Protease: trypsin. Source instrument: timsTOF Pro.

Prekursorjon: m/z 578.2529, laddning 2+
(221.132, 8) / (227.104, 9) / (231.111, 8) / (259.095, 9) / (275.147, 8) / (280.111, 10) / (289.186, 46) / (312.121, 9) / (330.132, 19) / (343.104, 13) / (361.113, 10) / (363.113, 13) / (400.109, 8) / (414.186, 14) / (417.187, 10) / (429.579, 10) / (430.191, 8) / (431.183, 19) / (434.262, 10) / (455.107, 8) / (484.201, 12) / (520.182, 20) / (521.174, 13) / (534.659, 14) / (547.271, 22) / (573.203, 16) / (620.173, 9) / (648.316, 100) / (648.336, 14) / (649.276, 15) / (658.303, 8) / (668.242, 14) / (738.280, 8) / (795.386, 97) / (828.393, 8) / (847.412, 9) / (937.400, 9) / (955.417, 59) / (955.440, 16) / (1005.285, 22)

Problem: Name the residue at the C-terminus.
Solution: K = lysine.

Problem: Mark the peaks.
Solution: 289.186 is y3 | 343.104 is b3-H2O | 361.113 is b3 | 547.271 is y5 | 648.316 is y6 | 738.280 is b6 | 795.386 is y7 | 937.400 is y8-H2O | 955.417 is y8

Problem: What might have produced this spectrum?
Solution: EAC[Carbamidomethyl]FTEEAAK
Match confidence: 99%

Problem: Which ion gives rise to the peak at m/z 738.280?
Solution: The signal at m/z 738.280 corresponds to b6, namely the first 6 residues (EACFTE), charge 1+.

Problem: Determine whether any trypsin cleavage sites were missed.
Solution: There are none.

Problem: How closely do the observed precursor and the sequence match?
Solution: Using the theoretical m/z of 578.2530, one obtains an error of -0.1 ppm.